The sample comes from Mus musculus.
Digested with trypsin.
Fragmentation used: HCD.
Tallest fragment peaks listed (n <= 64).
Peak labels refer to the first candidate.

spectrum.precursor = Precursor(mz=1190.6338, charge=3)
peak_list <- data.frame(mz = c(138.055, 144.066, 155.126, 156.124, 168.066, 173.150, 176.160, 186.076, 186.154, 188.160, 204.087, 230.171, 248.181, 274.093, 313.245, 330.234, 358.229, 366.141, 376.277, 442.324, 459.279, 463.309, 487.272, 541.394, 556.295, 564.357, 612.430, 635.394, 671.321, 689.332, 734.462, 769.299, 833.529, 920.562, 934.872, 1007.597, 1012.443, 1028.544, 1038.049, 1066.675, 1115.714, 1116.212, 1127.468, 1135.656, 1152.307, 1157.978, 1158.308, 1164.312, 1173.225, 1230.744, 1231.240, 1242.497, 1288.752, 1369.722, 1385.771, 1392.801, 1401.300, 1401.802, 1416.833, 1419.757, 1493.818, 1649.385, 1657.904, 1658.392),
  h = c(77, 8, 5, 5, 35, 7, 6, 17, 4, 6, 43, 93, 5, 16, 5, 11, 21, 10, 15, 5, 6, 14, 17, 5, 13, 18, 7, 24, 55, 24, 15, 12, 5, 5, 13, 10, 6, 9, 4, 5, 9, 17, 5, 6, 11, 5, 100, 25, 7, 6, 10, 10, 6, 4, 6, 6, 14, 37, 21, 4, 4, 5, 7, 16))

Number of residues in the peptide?
Peptide length = 24 residues.

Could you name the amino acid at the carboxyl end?
K, that is, lysine.

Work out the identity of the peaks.
y1 = 376.277, y2 = 463.309, y3 = 564.357, y4 = 635.394, y5 = 734.462, y6 = 833.529, y7 = 920.562, y8 = 1007.597, y9 = 1135.656, y12 = 1416.833, y15^2 = 1115.714, y16^2 = 1173.225, y17^2 = 1230.744, y20^2 = 1401.300, b1 = 358.229, b2 = 487.272, b4 = 769.299, b3-H3PO4 = 556.295, b4-H3PO4 = 671.321, b7-H3PO4 = 1012.443, b8-H3PO4 = 1127.468, b9-H3PO4 = 1242.497, b12-H3PO4^2 = 1028.544, b19-H3PO4^2 = 1369.722, a1 = 330.234, a2 = 459.279, parent-H3PO4^3 = 1157.978, intact tag = 230.171, y15^2+i = 1116.212, y17^2+i = 1231.240, y20^2+i = 1401.802

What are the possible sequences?
(tmt)-QES(ph)DPEDDDVK(tmt)K(tmt)PALQSSVVATSK(tmt) (prob. 0.99)

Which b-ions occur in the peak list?
b1, b2 and b4.